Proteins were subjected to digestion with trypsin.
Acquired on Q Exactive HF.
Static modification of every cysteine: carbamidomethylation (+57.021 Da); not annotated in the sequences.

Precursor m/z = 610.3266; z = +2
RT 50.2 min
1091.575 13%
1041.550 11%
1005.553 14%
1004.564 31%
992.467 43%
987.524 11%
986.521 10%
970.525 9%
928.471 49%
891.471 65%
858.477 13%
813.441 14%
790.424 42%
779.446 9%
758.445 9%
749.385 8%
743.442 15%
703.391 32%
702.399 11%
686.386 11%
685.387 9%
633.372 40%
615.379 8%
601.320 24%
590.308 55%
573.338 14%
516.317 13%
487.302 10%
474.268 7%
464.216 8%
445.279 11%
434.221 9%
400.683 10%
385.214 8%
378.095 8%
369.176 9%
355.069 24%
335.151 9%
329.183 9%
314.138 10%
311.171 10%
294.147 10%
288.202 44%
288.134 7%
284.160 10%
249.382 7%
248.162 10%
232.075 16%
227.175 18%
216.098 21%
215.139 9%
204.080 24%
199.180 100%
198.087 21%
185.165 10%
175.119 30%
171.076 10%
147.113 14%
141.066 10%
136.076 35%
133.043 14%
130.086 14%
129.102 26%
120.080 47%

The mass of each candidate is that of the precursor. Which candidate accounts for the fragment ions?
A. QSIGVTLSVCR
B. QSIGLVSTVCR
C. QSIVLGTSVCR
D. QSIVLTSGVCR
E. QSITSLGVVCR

Selected: E, QSITSLGVVCR. Tally of matched b and y ions: 8 for A, 9 for B, 8 for C, 8 for D and 11 for E.

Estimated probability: 99%
Marked peaks: 133.043 imm(C(cam)), 175.119 y(1), 198.087 b(2)-H2O, 216.098 b(2), 311.171 b(3)-H2O, 329.183 b(3), 335.151 y(2), 434.221 y(3), 590.308 y(5), 601.320 precursor-H2O 2+, 703.391 y(6), 790.424 y(7), 891.471 y(8), 987.524 y(9)-NH3, 1004.564 y(9), 1091.575 y(10)
Likely also present: LIDDM(ox)VAQGLK, 2+, precursor 609.82. Ions: 147.113 y(1), 227.175 b(2), 445.279 y(4), 516.317 y(5), 615.379 y(6), 992.467 y(9)